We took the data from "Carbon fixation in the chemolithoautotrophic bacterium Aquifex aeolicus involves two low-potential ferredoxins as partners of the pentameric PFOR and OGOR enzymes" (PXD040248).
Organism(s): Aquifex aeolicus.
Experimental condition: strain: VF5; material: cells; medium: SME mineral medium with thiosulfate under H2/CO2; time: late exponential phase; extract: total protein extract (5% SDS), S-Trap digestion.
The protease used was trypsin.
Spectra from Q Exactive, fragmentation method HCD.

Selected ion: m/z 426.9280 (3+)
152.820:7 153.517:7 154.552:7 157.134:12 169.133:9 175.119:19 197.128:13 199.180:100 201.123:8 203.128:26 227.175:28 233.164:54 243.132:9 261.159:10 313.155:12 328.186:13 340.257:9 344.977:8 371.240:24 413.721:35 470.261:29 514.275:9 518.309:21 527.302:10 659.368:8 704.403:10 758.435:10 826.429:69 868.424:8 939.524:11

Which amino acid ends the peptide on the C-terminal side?
It is arginine (R).

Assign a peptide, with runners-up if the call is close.
LILLGGGHFPVR [confident]

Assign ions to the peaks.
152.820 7 ?
153.517 7 ?
154.552 7 ?
157.134 12 ?
169.133 9 PV-CO internal
175.119 19 y1
197.128 13 PV internal
199.180 100 a2
201.123 8 ?
203.128 26 ?
227.175 28 b2
233.164 54 ?
243.132 9 ?
261.159 10 ?
313.155 12 ?
328.186 13 y5 2+
340.257 9 b3
344.977 8 ?
371.240 24 y3
413.721 35 y8 2+
470.261 29 y9 2+
514.275 9 ?
518.309 21 y4
527.302 10 ?
659.368 8 ?
704.403 10 ?
758.435 10 ?
826.429 69 y8
868.424 8 ?
939.524 11 y9

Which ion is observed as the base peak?
Peak at m/z 199.180, assigned a2: the first 2 residues (LI), charge 1+, minus CO.

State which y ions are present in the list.
y1, y3, y4, y5, y8 and y9.

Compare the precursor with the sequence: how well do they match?
The error is +1.0 ppm, given a calculated m/z of 426.9276.

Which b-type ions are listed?
b2 and b3.